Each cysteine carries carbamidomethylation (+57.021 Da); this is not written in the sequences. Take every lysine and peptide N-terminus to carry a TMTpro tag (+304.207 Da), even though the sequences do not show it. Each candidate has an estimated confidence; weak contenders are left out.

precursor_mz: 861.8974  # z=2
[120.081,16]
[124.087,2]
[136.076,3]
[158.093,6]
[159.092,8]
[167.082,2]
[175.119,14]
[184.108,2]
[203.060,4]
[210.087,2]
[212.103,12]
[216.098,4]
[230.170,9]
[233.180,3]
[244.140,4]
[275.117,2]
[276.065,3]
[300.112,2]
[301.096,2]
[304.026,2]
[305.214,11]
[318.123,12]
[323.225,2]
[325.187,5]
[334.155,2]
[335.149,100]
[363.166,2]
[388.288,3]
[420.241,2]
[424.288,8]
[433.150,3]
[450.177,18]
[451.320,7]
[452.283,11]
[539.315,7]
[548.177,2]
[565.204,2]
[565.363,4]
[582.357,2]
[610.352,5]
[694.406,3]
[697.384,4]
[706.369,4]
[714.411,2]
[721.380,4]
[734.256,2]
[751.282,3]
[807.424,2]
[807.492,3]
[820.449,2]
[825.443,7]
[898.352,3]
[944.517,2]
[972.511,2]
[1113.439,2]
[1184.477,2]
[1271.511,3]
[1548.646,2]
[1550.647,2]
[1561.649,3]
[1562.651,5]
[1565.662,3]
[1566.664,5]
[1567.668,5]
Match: FSASQFWDDCR [0.99]
Elemental formula: C70[13C]7H108N18[15N]2O23S
Theoretical neutral mass: 1721.7792 Da
Explained intensity: 70%
Bonds covered: 10 of 10
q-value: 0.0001
Order not fixed by the main ion series: none
Explained peaks:
335.149 y2
450.177 y3
120.081 immonium F
175.119 y1
318.123 y2-NH3
305.214 intact tag
452.283 b1
159.092 immonium W
424.288 a1
539.315 b2
825.443 b5
158.093 y1-NH3
610.352 b3
697.384 b4
216.098 internal-SQ
433.150 y3-NH3
751.282 y5
1271.511 y10
898.352 y6
276.065 internal-DC
548.177 y4-NH3
972.511 b6
565.204 y4
582.357 a3
334.155 internal-FW
1184.477 y9
734.256 y5-NH3
807.424 b5-H2O
363.166 internal-SQF
944.517 a6
1113.439 y8

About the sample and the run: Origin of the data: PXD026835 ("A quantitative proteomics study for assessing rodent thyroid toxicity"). The sample is from Rattus norvegicus. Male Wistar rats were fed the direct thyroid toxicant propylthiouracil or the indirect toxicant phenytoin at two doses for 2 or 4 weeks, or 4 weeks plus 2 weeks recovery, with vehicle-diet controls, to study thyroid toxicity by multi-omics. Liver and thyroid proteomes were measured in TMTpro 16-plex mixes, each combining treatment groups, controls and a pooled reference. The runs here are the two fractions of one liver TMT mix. Recorded for this sample: strain: Wistar (RjHan:WI), male; material: liver; fraction: 2. Digestion enzyme: trypsin. The mass spectrometer used was Q Exactive HF, with HCD as the fragmentation method.